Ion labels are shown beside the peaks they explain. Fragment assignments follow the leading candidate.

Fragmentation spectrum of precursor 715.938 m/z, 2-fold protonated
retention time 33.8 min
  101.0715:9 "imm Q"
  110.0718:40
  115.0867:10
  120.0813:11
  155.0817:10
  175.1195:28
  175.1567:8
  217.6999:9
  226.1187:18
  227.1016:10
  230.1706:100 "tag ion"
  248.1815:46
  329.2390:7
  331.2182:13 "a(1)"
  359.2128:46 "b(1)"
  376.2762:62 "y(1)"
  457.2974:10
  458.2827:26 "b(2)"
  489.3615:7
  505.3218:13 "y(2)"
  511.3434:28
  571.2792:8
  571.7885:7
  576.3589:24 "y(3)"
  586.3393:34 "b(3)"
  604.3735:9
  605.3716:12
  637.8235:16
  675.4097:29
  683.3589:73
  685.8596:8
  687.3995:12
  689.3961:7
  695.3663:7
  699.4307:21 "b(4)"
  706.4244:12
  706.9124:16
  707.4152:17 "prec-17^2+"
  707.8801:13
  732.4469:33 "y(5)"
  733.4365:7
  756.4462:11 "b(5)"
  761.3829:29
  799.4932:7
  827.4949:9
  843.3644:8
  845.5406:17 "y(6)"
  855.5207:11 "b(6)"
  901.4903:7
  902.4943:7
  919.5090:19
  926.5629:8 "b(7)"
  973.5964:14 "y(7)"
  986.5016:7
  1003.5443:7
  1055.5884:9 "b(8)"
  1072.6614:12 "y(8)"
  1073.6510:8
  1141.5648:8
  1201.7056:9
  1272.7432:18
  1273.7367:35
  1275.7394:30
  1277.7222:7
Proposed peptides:
#1 [TMT6plex]-EVQLGVAEK[TMT6plex] 0.99
Chemical formula: C58[13C]8H113N13[15N]2O19
Matched intensity: 41%
Backbone bonds with an ion: 8 of 8
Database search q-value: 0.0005
Protein: RNA-binding motif protein, X-linked 2 (Rbmx2, B0BN49)
Location: 17-25
Taxon: Rattus norvegicus
Measured neutral mass: 1429.861 Da

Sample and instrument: The sample originates from Rattus norvegicus. The digest was prepared with trypsin. Precursors were fragmented using HCD; instrument: Q Exactive HF.